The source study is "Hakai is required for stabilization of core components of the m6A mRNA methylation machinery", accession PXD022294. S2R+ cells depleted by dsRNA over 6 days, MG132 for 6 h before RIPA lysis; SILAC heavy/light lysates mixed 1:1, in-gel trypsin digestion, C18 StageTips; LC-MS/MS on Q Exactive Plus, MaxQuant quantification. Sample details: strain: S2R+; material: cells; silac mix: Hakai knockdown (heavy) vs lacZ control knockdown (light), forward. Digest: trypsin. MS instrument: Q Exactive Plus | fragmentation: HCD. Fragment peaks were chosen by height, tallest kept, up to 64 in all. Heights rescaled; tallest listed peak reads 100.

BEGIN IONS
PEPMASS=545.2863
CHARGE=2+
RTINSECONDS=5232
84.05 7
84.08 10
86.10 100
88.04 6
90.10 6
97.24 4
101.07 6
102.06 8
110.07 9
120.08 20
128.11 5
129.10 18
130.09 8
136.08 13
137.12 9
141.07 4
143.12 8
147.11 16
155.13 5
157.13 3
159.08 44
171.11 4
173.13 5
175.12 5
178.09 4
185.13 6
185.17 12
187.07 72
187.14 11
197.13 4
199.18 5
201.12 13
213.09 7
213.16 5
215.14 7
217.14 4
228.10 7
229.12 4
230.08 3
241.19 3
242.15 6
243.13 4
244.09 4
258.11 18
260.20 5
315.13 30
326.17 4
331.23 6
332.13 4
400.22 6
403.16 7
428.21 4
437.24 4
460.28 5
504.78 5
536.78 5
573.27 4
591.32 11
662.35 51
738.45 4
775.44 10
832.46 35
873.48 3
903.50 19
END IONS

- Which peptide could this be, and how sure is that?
  DAAGIAMEAIK
Assignment confidence: 99%

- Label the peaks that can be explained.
    84.05 imm. E-H2O
  84.08 imm. K-NH3
  86.10 imm. L/I
  88.04 a1+
  102.06 imm. E
  129.10 y1-H2O+
  130.09 y1-NH3+
  143.12 int(GI-CO)
  147.11 y1+
  157.13 int(IA-CO)
  159.08 a2+
  171.11 int(GI)
  185.13 int(IA)
  187.07 b2+
  242.15 int(AGI)
  258.11 b3+
  260.20 y2+
  315.13 b4+
  331.23 y3+
  332.13 int(AME)
  400.22 a5+
  403.16 int(AMEA)
  428.21 b5+
  460.28 y4+
  591.32 y5+
  662.35 y6+
  775.44 y7+
  832.46 y8+
  903.50 y9+

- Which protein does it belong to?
  Signal recognition particle receptor subunit alpha homolog (SrpRalpha, Q9U5L1), residues 474 to 484.

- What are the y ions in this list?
  y1, y2, y3, y4, y5, y6, y7, y8 and y9.

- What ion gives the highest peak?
  At m/z 86.10: imm. L/I, corresponding to the immonium ion of leucine or isoleucine.